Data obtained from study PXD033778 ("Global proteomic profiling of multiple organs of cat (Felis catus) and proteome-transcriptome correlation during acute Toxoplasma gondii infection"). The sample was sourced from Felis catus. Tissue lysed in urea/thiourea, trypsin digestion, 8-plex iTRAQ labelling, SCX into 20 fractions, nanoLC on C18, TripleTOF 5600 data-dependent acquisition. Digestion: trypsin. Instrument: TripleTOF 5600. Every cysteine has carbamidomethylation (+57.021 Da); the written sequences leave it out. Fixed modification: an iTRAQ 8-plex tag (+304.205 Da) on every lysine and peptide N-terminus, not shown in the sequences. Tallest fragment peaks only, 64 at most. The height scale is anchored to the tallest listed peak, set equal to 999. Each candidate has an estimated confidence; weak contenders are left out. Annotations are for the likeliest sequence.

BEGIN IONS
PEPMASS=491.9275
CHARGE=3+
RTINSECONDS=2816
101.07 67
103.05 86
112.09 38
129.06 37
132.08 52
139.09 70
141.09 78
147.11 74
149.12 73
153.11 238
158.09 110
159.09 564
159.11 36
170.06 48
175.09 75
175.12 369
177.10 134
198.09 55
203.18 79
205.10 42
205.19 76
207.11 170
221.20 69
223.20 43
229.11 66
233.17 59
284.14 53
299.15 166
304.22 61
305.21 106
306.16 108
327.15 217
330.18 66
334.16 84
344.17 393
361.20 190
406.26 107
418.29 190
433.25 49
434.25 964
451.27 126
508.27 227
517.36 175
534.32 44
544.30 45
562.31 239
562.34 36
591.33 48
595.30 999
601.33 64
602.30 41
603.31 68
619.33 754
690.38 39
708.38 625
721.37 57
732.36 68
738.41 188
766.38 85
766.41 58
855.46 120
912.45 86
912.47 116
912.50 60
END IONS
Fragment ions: 101.07 (immonium Q) | 112.09 (immonium R-17) | 158.09 (y_1-17) | 159.09 (immonium W) | 175.12 (y_1) | 177.10 (internal-GF-28) | 205.10 (internal-GF) | 306.16 (internal-FW-28) | 334.16 (internal-FW) | 344.17 (y_2-17) | 361.20 (y_2) | 406.26 (a_1) | 434.25 (b_1) | 508.27 (y_3) | 534.32 (a_2) | 544.30 (b_2-18) | 562.31 (b_2) | 591.33 (a_3) | 595.30 (y_4) | 601.33 (b_3-18) | 602.30 (b_3-17) | 619.33 (b_3) | 690.38 (y_5-18) | 708.38 (y_5) | 738.41 (a_4) | 766.41 (b_4) | 855.46 (y_6) | 912.47 (y_7)
Likeliest peptide: EQGFLSFWR (prob. 0.99)
PTMs: only the fixed ones | Molecular formula: C63[13C]7H100N17[15N]O17 | Calculated monoisotopic mass: 1472.7719 Da | Error: -7.6 ppm | Matched intensity: 68% | Bond coverage: 8 of 8 | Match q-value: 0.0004 | Species: Felis catus | Precursor neutral mass: 1472.761 Da